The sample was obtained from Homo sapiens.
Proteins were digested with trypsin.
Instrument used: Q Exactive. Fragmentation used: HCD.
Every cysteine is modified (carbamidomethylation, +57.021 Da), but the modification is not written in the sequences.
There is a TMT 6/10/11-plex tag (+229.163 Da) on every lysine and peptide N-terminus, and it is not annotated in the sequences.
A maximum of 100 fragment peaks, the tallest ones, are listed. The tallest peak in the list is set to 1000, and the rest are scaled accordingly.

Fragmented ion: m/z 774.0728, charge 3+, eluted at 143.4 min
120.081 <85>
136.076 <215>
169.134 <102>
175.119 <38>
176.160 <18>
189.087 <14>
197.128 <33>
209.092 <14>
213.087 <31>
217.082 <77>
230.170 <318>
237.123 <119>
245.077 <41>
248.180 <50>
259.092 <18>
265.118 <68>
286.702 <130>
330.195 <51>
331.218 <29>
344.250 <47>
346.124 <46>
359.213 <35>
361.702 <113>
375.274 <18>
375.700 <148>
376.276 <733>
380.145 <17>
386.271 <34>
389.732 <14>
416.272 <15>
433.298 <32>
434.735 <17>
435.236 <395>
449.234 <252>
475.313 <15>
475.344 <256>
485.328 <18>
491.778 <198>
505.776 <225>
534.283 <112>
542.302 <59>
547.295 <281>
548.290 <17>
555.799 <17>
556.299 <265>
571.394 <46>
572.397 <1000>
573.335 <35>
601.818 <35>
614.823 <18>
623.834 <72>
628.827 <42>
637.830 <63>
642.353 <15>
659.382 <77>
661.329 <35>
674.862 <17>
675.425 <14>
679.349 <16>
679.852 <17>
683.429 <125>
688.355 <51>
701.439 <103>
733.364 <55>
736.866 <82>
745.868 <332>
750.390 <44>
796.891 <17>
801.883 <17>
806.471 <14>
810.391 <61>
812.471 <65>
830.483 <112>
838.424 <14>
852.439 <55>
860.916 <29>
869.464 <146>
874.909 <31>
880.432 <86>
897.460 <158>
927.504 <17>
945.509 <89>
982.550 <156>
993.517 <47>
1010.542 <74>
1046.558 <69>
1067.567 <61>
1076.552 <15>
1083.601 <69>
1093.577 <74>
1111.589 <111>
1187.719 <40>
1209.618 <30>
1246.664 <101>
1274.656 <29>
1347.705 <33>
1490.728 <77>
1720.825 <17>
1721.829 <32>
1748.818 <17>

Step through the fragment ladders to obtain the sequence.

Given a precursor m/z of 774.0728 and a charge of 3+, the neutral mass equals 2319.197 Da.

Starting from water plus a proton (19.018), the y series reads from the C-terminus:
y1 376.276: +357.258 = K(+229.16)
y2 475.344: +99.068 = V
y3 572.397: +97.053 = P
y4 701.439: +129.042 = E
y5 830.483: +129.044 = E
y6 945.509: +115.026 = D
y7 1046.558: +101.049 = T
y8 1209.618: +163.060 = Y
Last y -> MH+ (whole peptide): 1110.59 = an open gap

Beginning at a proton (1.007), read the b ions from the N-terminus:
b1 386.271: +385.264 = R with the terminal +229.16
b ion 750.390: +364.119 = an open gap
b ion 897.460: +147.070 = F
b ion 1010.542: +113.082 = L/I
b ion 1111.589: +101.047 = T
b ion 1274.656: +163.067 = Y
b ion 1490.728: +216.072 = a mass that would fit D + T, or E + S
b ion 1748.818: +258.090 = a mass that would fit E + E
How far from the last b ion to MH+ minus water? 553.38 = an open gap

Combined: R<gap 364.119>FLTYTDEEPVK. These steps give only the mass of each gap. I and L are not distinguished.

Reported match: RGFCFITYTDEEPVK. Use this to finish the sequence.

364.119 = GFC[+57.0215] (calculated 364.121)
The whole peptide comes to 2319.197 Da, against 2319.197 measured.

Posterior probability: 0.99
Fragment assignments: 120.081 = immonium F | 136.076 = immonium Y | 169.134 = internal PV-28 | 189.087 = internal TD-28 | 197.128 = internal PV | 217.082 = internal TD | 230.170 = tag ion | 237.123 = internal TY-28 | 245.077 = internal DE | 259.092 = internal EE | 265.118 = internal TY | 286.702 = y3^2+ | 346.124 = internal TDE | 375.700 = b4^2+ | 376.276 = y1 | 380.145 = internal YTD | 386.271 = b1 | 449.234 = b5^2+ | 475.344 = y2 | 505.776 = b6^2+ | 547.295 = b7-18^2+ | 556.299 = b7^2+ | 572.397 = y3 | 573.335 = b3-17 | 628.827 = b8-18^2+ | 637.830 = b8^2+ | 679.349 = b9-18^2+ | 679.852 = b9-18^2+ 13C | 683.429 = y4-18 | 688.355 = b9^2+ | 701.439 = y4 | 733.364 = b4-17 | 736.866 = b10-18^2+ | 745.868 = b10^2+ | 750.390 = b4 | 801.883 = b11-17^2+ | 810.391 = b11^2+ | 812.471 = y5-18 | 830.483 = y5 | 869.464 = a5 | 874.909 = b12^2+ | 880.432 = b5-17 | 897.460 = b5 | 927.504 = y6-18 | 945.509 = y6 | 982.550 = a6 | 993.517 = b6-17 | 1010.542 = b6 | 1046.558 = y7 | 1083.601 = a7 | 1093.577 = b7-18 | 1111.589 = b7 | 1209.618 = y8 | 1246.664 = a8 | 1274.656 = b8 | 1490.728 = b10 | 1720.825 = a12 | 1721.829 = a12 13C | 1748.818 = b12